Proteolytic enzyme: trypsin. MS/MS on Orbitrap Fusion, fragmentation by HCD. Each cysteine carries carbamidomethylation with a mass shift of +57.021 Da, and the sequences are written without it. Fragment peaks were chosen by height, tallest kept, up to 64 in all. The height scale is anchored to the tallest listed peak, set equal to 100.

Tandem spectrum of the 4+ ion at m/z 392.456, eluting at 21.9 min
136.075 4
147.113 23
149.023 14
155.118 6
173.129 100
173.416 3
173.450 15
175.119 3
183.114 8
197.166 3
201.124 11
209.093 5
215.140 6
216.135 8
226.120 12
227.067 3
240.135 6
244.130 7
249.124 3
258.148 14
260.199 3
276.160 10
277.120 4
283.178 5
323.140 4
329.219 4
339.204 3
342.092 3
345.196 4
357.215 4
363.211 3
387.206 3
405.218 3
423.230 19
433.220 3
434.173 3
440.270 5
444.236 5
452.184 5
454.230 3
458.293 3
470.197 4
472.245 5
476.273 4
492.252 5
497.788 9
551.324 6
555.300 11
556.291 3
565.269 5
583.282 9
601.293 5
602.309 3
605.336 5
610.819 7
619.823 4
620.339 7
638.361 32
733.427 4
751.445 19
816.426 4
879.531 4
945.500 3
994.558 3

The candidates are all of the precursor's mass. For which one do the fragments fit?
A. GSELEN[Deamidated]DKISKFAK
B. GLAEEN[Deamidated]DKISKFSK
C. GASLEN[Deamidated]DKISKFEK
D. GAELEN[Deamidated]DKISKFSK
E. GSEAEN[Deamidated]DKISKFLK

Answer: C, GASLEN[Deamidated]DKISKFEK. Looking at matched b and y ions, we get 2 for A, 1 for B, 12 for C, 1 for D and 2 for E.

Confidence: almost certain
Assignments: y5 638.36, y1 147.11, y3 423.23, y6 751.45, y2-H2O 258.15, y9 2+ 555.30, y2 276.16, y8 2+ 497.79, y10-H2O 2+ 610.82, y5-H2O 620.34, y4 551.32, y7 2+ 440.27, int. N[Deamidated]DKI 472.25, int. SKFE 492.25, y10 2+ 619.82, int. KIS 329.22, y7 879.53, y6-H2O 733.43, int. DKI 357.22, y8 994.56, y3-H2O 405.22